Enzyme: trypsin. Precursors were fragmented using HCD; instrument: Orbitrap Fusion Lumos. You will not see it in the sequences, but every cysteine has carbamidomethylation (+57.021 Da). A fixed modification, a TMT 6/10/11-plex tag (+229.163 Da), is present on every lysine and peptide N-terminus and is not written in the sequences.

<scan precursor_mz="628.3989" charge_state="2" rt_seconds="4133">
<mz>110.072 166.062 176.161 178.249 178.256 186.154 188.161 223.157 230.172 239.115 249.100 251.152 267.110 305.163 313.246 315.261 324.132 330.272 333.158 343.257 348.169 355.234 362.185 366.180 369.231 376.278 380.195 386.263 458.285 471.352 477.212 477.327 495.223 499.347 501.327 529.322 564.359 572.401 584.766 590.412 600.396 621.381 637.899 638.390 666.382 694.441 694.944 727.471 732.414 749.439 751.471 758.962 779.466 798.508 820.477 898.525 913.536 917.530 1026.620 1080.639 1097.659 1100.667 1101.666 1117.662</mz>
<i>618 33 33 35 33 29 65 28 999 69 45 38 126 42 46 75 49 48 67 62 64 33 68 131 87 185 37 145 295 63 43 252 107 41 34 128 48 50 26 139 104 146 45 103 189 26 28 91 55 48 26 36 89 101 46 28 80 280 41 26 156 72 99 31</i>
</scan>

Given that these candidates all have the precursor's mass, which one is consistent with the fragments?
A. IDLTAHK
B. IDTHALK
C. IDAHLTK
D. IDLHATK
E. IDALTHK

(C)
A count of matched b and y ions gives 5 for A, 5 for B, 11 for C, 7 for D and 7 for E.

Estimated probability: 0.99
Explained peaks:
376.28: y1
477.33: y2
590.41: y3
727.47: y4
798.51: y5
913.54: y6
343.26: b1
458.29: b2
529.32: b3
666.38: b4
779.47: b5
572.40: y3-18
355.23: y4-18^2
315.26: a1
501.33: a3
638.39: a4
751.47: a5
324.13: internal DAH
110.07: Imm-H
230.17: intact tag